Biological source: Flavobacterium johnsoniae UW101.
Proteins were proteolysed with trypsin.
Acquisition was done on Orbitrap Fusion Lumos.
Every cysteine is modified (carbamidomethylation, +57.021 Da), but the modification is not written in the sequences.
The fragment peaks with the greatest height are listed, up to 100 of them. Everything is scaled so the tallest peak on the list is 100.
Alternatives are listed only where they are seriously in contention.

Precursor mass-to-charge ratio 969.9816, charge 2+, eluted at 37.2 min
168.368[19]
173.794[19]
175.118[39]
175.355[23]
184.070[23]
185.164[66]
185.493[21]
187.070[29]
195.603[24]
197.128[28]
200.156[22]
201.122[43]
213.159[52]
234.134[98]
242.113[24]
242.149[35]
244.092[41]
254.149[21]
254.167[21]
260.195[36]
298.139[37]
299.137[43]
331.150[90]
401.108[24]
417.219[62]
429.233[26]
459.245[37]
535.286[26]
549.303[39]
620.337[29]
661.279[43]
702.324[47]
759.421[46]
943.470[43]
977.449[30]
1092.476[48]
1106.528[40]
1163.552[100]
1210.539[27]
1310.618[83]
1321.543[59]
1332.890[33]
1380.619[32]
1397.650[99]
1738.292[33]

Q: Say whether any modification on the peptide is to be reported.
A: No.

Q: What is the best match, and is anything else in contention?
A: LVTDLSFGYQINEHFR, 0.99

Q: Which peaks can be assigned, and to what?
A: 1163.552 (y9), 1397.650 (y11), 1310.618 (y10), 185.164 (a2), 213.159 (b2), 702.324 (y5), 943.470 (y7), 1106.528 (y8), 175.118 (y1), 459.245 (y3), 1380.619 (y11-NH3), 429.233 (b4)

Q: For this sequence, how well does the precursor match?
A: Error in ppm: -7.7 (calculated m/z 969.9891).